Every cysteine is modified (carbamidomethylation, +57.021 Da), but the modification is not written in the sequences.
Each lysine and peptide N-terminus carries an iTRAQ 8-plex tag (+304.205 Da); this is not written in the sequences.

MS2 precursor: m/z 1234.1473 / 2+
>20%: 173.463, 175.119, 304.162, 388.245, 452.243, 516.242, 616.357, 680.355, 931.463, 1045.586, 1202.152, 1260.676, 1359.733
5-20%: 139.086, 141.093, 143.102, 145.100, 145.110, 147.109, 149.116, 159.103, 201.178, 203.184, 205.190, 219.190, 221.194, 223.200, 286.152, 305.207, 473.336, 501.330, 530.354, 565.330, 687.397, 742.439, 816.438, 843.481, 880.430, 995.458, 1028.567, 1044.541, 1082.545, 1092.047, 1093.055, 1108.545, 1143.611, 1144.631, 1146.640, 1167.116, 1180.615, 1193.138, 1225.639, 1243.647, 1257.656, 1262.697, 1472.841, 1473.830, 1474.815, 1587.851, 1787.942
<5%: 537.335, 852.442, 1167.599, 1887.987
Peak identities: 175.12 y1 +R; 304.16 y2 +E; 516.24 y4 +PD; 1045.59 y6 +PK; 1146.64 y7 +T; 1260.68 y8 +N; 1359.73 y9 +V; 1472.84 y10 +I; 1587.85 y11 +D; 1787.94 y13 +AE; 452.24 b1 +M[Oxidation]; 565.33 b2 +L; 680.36 b3 +D; 880.43 b5 +AE; 995.46 b6 +D; 1108.55 b7 +I; 286.15 y2-18; 1028.57 y6-17; 1243.65 y8-17; 501.33 b2-64; 616.36 b3-64; 687.40 b4-64; 816.44 b5-64; 931.46 b6-64; 1044.54 b7-64; 1143.61 b8-64; 1257.66 b9-64; 537.34 a2; 852.44 a5; 1202.15 precursor-64^2; 1225.64 precursor-17^2; 530.35 internal PK; 742.44 internal PKPD
Leading candidate: M[Oxidation]LDAEDIVNTPKPDER
Chance of being right: 0.99
Modified residues: oxidation on M1
Molecular formula: C91[13C]14H175N27[15N]2O36S
Monoisotopic mass: 2466.2886 Da
Share of listed intensity explained: 68%
Protein: Actinin alpha 2 (ACTN2, A0A8D1QD64)
Organism: Sus scrofa
Observed mass: 2466.280 Da
Order not shown by the fragments: A4-E5, P11-K12, P13-D14

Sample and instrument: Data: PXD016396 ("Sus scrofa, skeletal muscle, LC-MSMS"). Taxonomy: Sus scrofa domesticus. Experimental condition: run type: fraction series; strain: Duroc x Landrace x Large White crossbred; material: longissimus dorsi skeletal muscle; multiplexed diets: control (1.31% lysine), lysine deficiency (0.83% lysine), lysine rescue, pooled reference; fraction: 8. Proteolysis was carried out with trypsin. The fragmentation method was HCD, and the measurements were made on Orbitrap Fusion.